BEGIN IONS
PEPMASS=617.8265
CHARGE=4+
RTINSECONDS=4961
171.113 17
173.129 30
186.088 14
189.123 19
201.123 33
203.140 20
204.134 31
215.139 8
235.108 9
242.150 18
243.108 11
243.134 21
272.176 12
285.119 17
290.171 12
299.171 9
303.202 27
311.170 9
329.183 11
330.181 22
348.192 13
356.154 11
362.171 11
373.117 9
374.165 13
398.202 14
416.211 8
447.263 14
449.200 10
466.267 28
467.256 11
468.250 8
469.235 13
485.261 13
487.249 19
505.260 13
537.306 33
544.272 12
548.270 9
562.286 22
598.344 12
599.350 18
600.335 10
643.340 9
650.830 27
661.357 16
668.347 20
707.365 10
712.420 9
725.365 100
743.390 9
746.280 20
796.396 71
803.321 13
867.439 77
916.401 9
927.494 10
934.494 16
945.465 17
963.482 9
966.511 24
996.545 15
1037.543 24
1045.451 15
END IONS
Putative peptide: LSFVDVGTGSLGQGLAVAAGMAYVGK, probability 0.99
Modified residues: none
Formula: C110H178N28O34S
Measured neutral mass: 2467.277 Da
Residues whose order the peaks leave open: L1-S2, G7-S10, L11-L15, G25-K26
Peak assignments:
171.11  LG internal
173.13  a2
186.09  GQ internal
201.12  b2
204.13  y2
235.11  SF internal
242.15  GLA internal
243.11  GQG internal
299.17  LGQ internal
303.20  y3
330.18  b3-H2O
348.19  b3
362.17  FVD internal
447.26  b4
449.20  SFVD internal
466.27  y4
537.31  y5
544.27  b5-H2O
562.29  b5
643.34  b6-H2O
661.36  b6
668.35  y6
725.37  y7
796.40  y8
867.44  y9
945.47  b10-H2O
963.48  b10
966.51  y10
1037.54  y11

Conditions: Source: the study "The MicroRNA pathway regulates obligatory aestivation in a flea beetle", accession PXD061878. Organism: Psylliodes chrysocephalus. Experimental condition: material: whole body, adult females (pool of 4). Protein digestion was performed with trypsin. Instrument used: Q Exactive. Fragmentation used: HCD.